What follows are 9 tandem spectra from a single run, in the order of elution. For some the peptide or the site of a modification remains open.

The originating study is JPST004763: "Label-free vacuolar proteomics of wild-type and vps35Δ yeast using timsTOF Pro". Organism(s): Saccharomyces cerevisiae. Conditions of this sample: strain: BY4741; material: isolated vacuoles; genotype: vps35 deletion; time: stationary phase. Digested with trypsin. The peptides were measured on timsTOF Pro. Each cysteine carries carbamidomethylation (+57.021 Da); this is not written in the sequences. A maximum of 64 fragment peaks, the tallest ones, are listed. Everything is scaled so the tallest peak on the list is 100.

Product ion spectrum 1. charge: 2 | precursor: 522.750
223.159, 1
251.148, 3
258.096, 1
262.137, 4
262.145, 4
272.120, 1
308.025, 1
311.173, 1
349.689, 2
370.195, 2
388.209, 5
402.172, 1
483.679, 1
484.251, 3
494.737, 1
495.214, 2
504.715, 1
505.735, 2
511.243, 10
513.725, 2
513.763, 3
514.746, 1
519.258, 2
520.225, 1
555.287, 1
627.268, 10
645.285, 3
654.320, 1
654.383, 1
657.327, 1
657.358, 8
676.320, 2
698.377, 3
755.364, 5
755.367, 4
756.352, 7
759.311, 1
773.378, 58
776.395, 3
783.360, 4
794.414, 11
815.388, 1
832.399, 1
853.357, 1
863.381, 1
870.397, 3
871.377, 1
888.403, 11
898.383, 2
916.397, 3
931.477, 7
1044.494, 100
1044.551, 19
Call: no confident match

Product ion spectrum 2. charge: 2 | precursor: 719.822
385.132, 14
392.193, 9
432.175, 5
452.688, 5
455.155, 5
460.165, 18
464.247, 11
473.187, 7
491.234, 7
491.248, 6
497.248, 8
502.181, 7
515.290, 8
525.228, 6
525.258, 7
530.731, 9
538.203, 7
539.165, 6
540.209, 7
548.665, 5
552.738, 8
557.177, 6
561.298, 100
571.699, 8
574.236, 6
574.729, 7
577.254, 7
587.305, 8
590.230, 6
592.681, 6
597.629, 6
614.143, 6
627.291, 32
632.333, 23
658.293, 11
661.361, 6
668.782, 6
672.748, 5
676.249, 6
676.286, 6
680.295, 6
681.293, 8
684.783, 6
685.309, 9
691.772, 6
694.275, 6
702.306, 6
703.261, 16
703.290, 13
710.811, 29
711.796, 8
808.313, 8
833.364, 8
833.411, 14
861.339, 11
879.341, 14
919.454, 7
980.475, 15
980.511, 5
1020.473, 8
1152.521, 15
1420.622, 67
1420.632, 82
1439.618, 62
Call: none found

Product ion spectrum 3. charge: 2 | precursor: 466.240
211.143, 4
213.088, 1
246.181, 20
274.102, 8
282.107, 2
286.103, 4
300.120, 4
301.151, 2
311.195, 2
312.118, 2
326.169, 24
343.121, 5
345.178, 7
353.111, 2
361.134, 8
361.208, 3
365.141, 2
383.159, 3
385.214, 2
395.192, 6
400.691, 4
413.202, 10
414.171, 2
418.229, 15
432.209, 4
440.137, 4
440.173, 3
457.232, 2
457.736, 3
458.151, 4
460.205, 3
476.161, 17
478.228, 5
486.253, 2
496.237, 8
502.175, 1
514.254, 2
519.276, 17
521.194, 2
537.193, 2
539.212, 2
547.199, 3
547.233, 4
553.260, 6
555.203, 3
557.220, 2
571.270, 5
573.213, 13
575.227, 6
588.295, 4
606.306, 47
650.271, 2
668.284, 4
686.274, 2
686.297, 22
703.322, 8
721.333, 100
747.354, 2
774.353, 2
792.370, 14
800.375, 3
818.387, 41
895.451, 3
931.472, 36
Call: no peptide assigned

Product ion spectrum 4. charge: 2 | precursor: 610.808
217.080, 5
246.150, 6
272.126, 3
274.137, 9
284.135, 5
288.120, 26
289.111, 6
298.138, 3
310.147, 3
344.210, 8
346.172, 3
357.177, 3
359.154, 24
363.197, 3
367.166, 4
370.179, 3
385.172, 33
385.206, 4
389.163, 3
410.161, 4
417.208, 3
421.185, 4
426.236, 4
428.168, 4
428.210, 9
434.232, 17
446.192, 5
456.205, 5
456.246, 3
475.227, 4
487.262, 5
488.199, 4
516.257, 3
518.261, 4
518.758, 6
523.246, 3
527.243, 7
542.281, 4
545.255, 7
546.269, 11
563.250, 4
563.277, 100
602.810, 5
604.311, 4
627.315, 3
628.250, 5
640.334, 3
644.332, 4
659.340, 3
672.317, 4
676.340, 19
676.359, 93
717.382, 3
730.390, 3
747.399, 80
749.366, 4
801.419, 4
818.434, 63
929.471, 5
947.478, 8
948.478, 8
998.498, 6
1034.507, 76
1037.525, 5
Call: unknown

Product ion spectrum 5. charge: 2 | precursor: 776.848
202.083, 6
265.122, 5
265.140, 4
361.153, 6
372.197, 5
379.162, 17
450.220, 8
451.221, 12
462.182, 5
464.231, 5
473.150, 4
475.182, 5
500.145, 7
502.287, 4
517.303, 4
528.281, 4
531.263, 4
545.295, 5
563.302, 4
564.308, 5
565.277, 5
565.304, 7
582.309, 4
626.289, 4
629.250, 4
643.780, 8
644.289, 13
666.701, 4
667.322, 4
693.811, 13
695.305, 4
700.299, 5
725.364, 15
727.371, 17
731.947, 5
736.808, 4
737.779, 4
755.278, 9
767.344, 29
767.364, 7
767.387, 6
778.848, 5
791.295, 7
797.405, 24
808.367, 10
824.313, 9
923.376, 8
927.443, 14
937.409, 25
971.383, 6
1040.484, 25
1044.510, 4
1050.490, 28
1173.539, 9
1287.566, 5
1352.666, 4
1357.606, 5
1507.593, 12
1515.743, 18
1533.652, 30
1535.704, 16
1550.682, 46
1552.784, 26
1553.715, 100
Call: no reliable match
Several fragments fit a peptide of similar m/z: YTNMNEAYLSDTK [z=2] - 379.16 b3, 450.22 y4, 563.30 y5, 797.41 y7, 1040.48 y9

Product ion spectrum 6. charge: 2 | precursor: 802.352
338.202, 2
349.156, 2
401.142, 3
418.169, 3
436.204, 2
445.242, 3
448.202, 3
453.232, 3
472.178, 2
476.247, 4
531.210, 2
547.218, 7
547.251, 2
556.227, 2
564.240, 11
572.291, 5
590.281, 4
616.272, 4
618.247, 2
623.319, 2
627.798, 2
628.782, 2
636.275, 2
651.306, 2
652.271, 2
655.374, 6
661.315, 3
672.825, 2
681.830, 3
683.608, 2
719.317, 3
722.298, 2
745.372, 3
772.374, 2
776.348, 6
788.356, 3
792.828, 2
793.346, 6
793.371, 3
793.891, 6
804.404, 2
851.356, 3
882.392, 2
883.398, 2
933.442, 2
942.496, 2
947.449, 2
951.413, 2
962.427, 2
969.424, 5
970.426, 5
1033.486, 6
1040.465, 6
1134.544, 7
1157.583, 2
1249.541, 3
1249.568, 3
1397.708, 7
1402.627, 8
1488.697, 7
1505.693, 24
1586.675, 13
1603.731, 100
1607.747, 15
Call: unidentified
Several fragments fit a peptide of similar m/z: EILDTTDNINSAGNK [z=2] - 476.25 y5, 572.29 b5, 1033.49 y10, 1134.54 y11, 1249.57 y12

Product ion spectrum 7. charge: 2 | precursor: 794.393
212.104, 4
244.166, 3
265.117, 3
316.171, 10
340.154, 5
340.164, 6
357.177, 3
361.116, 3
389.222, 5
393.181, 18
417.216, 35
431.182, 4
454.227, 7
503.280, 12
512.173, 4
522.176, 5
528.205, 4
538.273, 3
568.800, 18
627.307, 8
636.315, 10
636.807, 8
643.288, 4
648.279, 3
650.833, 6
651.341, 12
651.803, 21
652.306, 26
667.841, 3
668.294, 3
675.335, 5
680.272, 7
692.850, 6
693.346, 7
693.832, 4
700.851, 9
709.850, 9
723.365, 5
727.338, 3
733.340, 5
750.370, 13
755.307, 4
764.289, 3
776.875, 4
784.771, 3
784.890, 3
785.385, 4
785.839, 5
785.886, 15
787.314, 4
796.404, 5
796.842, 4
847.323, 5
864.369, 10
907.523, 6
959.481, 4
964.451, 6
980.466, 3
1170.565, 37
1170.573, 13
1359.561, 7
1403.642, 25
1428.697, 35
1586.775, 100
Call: no confident match

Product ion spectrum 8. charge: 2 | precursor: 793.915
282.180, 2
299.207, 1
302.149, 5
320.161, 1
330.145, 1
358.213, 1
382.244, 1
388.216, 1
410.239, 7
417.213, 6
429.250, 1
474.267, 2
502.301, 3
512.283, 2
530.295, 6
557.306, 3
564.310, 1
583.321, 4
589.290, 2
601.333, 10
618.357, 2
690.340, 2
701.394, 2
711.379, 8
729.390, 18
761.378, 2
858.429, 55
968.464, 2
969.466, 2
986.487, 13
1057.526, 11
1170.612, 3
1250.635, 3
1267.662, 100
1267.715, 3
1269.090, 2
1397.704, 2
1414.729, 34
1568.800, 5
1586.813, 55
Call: none found

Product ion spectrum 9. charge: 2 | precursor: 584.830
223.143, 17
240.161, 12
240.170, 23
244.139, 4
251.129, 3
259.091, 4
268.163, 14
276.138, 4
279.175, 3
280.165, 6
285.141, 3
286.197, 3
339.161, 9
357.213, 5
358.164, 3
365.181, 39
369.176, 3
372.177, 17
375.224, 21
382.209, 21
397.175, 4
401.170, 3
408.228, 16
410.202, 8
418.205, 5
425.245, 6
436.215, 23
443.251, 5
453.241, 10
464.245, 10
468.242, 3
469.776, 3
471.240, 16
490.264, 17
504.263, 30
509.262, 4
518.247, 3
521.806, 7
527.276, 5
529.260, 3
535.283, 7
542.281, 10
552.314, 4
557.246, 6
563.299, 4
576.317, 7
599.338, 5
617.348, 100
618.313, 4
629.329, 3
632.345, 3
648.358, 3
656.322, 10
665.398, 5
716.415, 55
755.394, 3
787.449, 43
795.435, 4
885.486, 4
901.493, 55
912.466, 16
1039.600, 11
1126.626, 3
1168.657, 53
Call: no confident match